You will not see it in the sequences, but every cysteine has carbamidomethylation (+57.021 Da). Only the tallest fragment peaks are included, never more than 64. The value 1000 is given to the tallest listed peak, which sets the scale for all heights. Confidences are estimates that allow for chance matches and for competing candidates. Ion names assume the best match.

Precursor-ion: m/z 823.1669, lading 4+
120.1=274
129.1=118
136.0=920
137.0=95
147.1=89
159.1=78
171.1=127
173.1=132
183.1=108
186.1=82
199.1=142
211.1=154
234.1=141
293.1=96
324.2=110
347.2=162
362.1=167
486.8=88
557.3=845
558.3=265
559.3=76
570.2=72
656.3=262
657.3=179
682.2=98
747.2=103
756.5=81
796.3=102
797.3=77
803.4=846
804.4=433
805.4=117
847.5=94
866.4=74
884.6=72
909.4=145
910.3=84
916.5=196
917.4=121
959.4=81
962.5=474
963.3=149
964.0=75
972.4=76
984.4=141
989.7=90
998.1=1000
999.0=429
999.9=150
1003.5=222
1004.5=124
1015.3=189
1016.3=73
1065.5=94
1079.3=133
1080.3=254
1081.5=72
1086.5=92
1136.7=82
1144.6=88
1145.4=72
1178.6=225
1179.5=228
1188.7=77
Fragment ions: {"147.1": "y1+ +K", "234.1": "y2+ +S", "347.2": "y3+ +I", "557.3": "y5+ +PI", "656.3": "y6+ +V", "803.4": "y7+ +F", "916.5": "y8+ +I", "1003.5": "y9+ +S", "186.1": "b2+ +GK", "682.2": "b6+", "796.3": "b7+ +N", "909.4": "b8+ +I", "962.5": "b17++", "998.1": "b18++ +A", "1079.3": "b19++ +Y", "1178.6": "b21-H2O++", "847.5": "b15++ or y15-H2O++", "120.1": "imm(F)", "136.0": "imm(Y)", "558.3": "y5+ M+1", "804.4": "y7+ M+1", "910.3": "b8+ M+1", "917.4": "y8+ M+1", "1004.5": "y9+ M+1"}
What it could be:
#1 GKYYAVNIPLRDGMDDDAYESIFVPIISK (confidence 99%)
Chemical formula: C150H229N35O46S | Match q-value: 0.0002 | Observed mass: 3288.638 Da | Stretches of unproven order: G1-K2, Y3-V6, P9-D17, P25-I26

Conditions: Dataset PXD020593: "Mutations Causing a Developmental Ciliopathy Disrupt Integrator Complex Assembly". Species listed for the study: Drosophila melanogaster and Homo sapiens. Proteolysis: trypsin. Spectra from Orbitrap Fusion. Fragment masses are of low resolution, good to about 0.5 m/z.